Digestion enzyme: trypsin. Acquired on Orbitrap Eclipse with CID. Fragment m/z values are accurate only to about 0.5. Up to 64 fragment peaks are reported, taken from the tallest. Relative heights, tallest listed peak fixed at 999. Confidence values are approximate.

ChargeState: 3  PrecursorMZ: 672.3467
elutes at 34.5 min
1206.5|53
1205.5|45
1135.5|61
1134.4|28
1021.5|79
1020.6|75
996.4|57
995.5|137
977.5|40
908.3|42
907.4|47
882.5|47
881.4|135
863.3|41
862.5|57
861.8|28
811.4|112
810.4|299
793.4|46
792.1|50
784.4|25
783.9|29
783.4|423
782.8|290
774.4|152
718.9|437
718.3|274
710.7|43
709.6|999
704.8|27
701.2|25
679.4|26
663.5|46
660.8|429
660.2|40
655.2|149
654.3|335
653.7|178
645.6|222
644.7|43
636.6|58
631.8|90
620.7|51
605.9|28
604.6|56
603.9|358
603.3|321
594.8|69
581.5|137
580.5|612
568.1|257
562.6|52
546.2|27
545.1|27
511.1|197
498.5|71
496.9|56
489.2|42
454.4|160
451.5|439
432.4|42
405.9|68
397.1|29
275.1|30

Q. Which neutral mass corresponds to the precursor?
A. 2014.018 Da, where the mass equals 3 times (m/z − 1.00728).

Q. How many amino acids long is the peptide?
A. Peptide length = 15 residues.

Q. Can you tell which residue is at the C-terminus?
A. K, that is, lysine.

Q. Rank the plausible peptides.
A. {"HHAAYVNNLNATEEK[+304.2071]": 0.99}

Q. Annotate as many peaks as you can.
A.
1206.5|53 ?
1205.5|45 b11
1135.5|61 ?
1134.4|28 ?
1021.5|79 ?
1020.6|75 b9
996.4|57 y6 13C
995.5|137 y6
977.5|40 y6-H2O
908.3|42 ?
907.4|47 b8
882.5|47 y5 13C
881.4|135 y5
863.3|41 ?
862.5|57 ?
861.8|28 ?
811.4|112 y4 13C
810.4|299 y4
793.4|46 ?
792.1|50 ?
784.4|25 ?
783.9|29 ?
783.4|423 ?
782.8|290 b14²⁺
774.4|152 ?
718.9|437 ?
718.3|274 b13²⁺ or y10²⁺
710.7|43 y3 13C
709.6|999 y3
704.8|27 ?
701.2|25 ?
679.4|26 b6
663.5|46 ?
660.8|429 ?
660.2|40 ?
655.2|149 ?
654.3|335 b12²⁺
653.7|178 ?
645.6|222 ?
644.7|43 ?
636.6|58 ?
631.8|90 ?
620.7|51 ?
605.9|28 ?
604.6|56 ?
603.9|358 ?
603.3|321 b11²⁺
594.8|69 ?
581.5|137 y2 13C
580.5|612 y2
568.1|257 b10²⁺
562.6|52 ?
546.2|27 ?
545.1|27 ?
511.1|197 b9²⁺
498.5|71 y6²⁺
496.9|56 ?
489.2|42 ?
454.4|160 b8²⁺
451.5|439 y1
432.4|42 ?
405.9|68 y4²⁺
397.1|29 ?
275.1|30 b2

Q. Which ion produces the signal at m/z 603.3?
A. mz=603.3; ion=b11²⁺; description=the first 11 residues (HHAAYVNNLNA), charge 2+